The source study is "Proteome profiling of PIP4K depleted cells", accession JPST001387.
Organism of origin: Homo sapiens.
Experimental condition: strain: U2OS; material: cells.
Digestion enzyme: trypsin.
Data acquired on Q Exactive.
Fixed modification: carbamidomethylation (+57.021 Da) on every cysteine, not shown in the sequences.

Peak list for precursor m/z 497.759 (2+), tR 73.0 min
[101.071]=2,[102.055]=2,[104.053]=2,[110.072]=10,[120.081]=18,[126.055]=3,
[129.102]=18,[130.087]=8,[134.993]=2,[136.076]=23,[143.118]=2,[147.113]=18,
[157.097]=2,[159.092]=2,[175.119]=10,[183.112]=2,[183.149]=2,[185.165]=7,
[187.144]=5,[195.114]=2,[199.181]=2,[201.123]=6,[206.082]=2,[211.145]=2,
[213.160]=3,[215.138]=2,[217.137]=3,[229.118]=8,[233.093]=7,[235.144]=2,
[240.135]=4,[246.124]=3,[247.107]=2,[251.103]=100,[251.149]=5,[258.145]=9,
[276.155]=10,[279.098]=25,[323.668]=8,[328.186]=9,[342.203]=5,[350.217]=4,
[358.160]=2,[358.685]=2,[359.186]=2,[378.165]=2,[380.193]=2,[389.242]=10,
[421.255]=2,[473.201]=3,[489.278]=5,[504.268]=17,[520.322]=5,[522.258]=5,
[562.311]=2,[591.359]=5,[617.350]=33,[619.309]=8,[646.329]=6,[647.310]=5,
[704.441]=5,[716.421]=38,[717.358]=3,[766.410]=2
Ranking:
1) DYVIDLEK: confident
PTMs: none; Monoisotopic mass: 993.5019 Da; Intensity explained: 68%; Cleavages seen: 6 of 7; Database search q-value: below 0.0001; Protein match: DNA replication complex GINS protein SLD5 (GINS4, Q9BRT9); Position in protein: 193-200
Peak assignments: 147.113 (y1 +K) | 276.155 (y2 +E) | 389.242 (y3 +L) | 504.268 (y4 +D) | 617.350 (y5 +I) | 716.421 (y6 +V) | 279.098 (b2 +DY) | 378.165 (b3 +V) | 129.102 (y1-H2O) | 130.087 (y1-NH3) | 258.145 (y2-H2O) | 251.103 (a2) | 185.165 (internal-VI-CO) | 201.123 (internal-ID-CO) | 213.160 (internal-VI) | 229.118 (internal-ID) | 328.186 (internal-VID) | 342.203 (internal-IDL) | 358.160 (internal-DLE) | 102.055 (Imm-E) | 136.076 (Imm-Y)